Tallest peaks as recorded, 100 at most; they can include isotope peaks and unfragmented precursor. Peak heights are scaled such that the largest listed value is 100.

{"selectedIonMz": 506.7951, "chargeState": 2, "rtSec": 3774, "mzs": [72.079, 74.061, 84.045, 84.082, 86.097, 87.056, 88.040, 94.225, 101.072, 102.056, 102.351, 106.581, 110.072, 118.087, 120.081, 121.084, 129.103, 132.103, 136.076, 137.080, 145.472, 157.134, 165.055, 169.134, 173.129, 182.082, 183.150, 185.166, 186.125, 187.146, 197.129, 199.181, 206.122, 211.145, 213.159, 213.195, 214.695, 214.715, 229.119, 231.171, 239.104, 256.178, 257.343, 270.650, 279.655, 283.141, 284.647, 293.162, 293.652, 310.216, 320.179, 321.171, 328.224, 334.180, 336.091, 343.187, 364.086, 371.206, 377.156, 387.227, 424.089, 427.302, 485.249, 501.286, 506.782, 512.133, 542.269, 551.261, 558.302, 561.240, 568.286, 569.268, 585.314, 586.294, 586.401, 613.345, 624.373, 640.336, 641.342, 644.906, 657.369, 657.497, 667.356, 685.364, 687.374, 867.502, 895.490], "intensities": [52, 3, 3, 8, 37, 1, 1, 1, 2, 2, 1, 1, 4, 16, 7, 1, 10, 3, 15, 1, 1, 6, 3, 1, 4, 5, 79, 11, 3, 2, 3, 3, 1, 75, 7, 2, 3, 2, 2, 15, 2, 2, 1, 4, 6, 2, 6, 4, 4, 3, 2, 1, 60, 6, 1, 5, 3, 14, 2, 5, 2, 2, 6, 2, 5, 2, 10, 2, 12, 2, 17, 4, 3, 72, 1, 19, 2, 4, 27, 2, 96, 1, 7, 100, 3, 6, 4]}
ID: RVDNTVPLV - 99%
Modified residues: none
Monoisotopic mass: 1011.5713 Da
Precursor error: +4.3 ppm
Backbone bonds with an ion: 7 of 8
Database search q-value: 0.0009
From protein: Homeodomain-interacting protein kinase 3 (HIPK3, Q9H422)
Protein positions: 647-655
Organism: Homo sapiens
Neutral mass: 1011.576 Da
Order not shown by the fragments: R1-V2
Peak identities:
- 685.364: b6
- 657.369: a6
- 183.150: int PL-28
- 211.145: int PL
- 586.294: b5
- 328.224: y3
- 72.079: Imm-V
- 86.097: Imm-L/I
- 568.286: b5-18
- 118.087: y1
- 231.171: y2
- 371.206: b3
- 558.302: a5
- 667.356: b6-18
- 213.159: y2-18
- 284.647: b5-18^2
- 334.180: b6-18^2
- 485.249: b4
- 343.187: b6^2
- 293.652: b5^2
- 569.268: b5-17
- 197.129: int VP
- 74.061: Imm-T
- 310.216: y3-18
- 624.373: y6-18
- 256.178: b2
- 88.040: Imm-D
- 169.134: int VP-28
- 87.056: Imm-N

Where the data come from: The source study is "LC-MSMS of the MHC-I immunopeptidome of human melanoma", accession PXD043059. Sample: Homo sapiens. Sample conditions: extract: MHC class I immunoprecipitated peptides. The samples were not digested with a protease. Instrument used: orbitrap.